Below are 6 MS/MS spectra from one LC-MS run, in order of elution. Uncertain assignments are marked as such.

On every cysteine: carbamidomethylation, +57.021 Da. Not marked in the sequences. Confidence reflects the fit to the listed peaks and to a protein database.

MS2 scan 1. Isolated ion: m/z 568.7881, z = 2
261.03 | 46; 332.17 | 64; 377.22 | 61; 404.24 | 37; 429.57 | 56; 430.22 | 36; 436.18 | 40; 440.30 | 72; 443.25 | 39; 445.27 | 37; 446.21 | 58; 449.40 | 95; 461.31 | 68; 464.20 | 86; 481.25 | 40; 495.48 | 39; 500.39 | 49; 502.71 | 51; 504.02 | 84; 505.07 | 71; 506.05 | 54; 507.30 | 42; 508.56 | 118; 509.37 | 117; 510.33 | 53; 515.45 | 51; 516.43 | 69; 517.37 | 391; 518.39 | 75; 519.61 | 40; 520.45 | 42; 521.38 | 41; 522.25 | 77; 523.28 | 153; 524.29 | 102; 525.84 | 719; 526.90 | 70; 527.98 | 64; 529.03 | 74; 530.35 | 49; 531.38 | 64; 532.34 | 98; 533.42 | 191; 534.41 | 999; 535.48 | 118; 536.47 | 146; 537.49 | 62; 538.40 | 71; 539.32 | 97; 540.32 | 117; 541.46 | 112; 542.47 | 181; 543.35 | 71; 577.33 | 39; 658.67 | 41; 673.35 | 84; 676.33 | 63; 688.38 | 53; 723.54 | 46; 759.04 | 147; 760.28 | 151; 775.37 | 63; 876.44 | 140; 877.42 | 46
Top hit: (pyro)-QQHSLVEGQK, probability 0.90
Molecular formula: C48H77N15O17 | Backbone bonds with an ion: 6 of 9 | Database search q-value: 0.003
Ions assigned: 332.17 -> y3 +GQK, 461.31 -> y4 +E, 673.35 -> y6 +LV, 760.28 -> y7 +S, 449.40 -> y8++ +H, 377.22 -> b3 +(pyro)-QQH, 464.20 -> b4 +S, 577.33 -> b5 +L, 676.33 -> b6 +V, 443.25 -> y4-H2O, 446.21 -> b4-H2O, 436.18 -> a4

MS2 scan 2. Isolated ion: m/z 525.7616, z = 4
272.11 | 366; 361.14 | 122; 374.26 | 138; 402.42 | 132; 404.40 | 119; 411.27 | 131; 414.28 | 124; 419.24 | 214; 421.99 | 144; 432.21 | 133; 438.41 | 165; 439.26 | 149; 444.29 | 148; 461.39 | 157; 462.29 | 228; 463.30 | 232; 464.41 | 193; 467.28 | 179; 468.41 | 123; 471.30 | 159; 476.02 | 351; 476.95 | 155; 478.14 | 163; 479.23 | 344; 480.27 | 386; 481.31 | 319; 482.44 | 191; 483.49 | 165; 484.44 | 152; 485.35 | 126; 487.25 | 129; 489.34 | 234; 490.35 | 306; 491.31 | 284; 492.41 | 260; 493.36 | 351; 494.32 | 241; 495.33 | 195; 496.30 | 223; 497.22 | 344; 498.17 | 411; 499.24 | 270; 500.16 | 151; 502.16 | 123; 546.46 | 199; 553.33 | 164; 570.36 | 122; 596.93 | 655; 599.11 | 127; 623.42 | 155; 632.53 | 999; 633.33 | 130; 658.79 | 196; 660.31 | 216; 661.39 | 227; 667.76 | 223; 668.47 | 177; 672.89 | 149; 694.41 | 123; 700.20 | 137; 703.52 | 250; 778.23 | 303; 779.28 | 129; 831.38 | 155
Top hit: NGHLLCAAATSTREEDKAR, probability 0.98
Molecular formula: C84H142N30O31S | Backbone bonds with an ion: 7 of 18 | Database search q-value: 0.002
Ions assigned: 374.26 -> y3 +KAR, 489.34 -> y4 +D, 546.46 -> y9++, 596.93 -> y10++ +T, 632.53 -> y11++ +A, 667.76 -> y12++ +A, 703.52 -> y13++ +A

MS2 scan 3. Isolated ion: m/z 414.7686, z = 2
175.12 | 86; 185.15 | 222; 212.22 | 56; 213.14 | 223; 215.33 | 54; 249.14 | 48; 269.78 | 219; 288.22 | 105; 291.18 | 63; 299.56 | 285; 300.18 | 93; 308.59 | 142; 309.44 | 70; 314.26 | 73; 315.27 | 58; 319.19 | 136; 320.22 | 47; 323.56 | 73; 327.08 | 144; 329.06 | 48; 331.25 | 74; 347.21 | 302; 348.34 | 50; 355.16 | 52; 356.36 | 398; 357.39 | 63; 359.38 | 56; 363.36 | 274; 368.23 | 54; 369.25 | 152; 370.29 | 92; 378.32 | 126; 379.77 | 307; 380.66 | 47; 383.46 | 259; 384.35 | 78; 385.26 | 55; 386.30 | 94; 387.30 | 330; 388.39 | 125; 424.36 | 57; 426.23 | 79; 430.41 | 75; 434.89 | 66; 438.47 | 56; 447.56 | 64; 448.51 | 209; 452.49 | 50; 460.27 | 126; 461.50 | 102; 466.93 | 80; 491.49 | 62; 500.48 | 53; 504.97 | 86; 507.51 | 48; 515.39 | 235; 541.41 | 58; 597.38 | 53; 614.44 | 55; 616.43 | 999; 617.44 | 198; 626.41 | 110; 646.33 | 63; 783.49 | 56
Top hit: VLTQVLR, probability 0.75 or other, probability 0.25
Ions assigned: 175.12 -> y1 +R, 288.22 -> y2 +L, 387.30 -> y3 +V, 515.39 -> y4 +Q, 616.43 -> y5 +T, 213.14 -> b2 +VL, 314.26 -> b3 +T, 541.41 -> b5 +QV, 369.25 -> y3-H2O, 356.36 -> y6-H2O++, 424.36 -> b4-H2O, 185.15 -> a2, 626.41 -> a6, 617.44 -> y5 iso1

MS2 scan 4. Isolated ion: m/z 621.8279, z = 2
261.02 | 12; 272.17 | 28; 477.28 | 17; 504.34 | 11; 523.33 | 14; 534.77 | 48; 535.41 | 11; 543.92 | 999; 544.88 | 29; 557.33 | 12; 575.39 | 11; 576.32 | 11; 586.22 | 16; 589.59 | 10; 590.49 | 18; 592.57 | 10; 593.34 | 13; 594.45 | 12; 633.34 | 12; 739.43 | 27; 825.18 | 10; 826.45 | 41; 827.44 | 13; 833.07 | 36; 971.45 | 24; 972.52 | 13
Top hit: GVPYSEPLQPR, probability 0.95
Molecular formula: C56H87N15O17 | Backbone bonds with an ion: 5 of 10 | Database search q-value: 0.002
Ions assigned: 272.17 -> y2 +PR, 739.43 -> y6, 826.45 -> y7 +S, 543.92 -> y9++ +PY, 633.34 -> b6, 971.45 -> b9 +PLQ, 534.77 -> y9-H2O++, 827.44 -> y7 iso1

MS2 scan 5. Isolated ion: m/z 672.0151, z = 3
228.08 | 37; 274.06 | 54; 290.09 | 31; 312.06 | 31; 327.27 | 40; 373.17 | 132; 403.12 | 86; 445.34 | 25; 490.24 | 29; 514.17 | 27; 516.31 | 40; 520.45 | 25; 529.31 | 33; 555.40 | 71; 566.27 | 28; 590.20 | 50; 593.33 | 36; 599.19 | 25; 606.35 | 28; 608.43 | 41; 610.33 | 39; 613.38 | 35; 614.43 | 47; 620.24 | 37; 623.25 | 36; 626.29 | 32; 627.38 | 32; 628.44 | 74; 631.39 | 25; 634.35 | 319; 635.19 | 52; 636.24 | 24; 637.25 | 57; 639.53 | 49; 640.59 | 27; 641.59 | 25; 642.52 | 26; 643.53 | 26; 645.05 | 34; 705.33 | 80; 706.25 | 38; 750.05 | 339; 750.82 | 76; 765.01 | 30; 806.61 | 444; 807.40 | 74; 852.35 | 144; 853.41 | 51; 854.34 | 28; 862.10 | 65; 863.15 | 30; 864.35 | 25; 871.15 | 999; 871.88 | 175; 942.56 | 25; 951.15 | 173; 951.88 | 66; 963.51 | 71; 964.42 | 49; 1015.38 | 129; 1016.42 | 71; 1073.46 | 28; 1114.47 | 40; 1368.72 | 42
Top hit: ICELYPEGIRDPVVPEK, probability 0.90
Molecular formula: C90H144N22O28S | Backbone bonds with an ion: 6 of 16 | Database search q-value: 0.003
Ions assigned: 373.17 -> y3 +PEK, 555.40 -> y10++, 750.05 -> y13++ +YPE, 806.61 -> y14++ +L, 871.15 -> y15++ +E, 951.15 -> y16++ +C, 634.35 -> y16+++, 274.06 -> b2 +IC, 403.12 -> b3 +E, 516.31 -> b4 +L

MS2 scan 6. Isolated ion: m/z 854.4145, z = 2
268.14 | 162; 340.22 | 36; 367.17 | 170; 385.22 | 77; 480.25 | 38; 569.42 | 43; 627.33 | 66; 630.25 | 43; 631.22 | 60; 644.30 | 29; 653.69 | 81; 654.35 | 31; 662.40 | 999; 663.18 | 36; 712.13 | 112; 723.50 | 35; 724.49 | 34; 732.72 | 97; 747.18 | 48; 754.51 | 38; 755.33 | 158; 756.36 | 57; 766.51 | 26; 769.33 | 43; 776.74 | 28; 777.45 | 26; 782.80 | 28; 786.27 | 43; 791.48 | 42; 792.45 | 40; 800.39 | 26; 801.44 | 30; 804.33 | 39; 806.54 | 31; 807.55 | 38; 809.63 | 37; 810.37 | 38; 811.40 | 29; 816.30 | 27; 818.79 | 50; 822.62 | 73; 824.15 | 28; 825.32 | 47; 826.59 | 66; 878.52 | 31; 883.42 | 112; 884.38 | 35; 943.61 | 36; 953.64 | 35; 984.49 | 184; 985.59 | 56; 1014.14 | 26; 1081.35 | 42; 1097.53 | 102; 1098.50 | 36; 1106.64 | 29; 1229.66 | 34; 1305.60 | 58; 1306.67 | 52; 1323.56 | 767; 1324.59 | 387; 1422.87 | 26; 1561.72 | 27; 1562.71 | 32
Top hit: no confident match

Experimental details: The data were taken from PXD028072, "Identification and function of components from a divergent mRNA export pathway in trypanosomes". This sample is of Trypanosoma cruzi Dm28c origin. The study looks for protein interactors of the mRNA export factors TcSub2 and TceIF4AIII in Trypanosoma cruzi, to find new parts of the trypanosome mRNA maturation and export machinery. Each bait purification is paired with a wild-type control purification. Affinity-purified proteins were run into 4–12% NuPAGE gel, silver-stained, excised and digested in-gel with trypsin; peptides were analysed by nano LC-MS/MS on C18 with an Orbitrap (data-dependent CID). The sample: strain: Dm28c; genotype: wild type. Protease used: trypsin. These spectra were measured on LTQ Orbitrap XL ETD. Fragment tolerance: 0.5 m/z.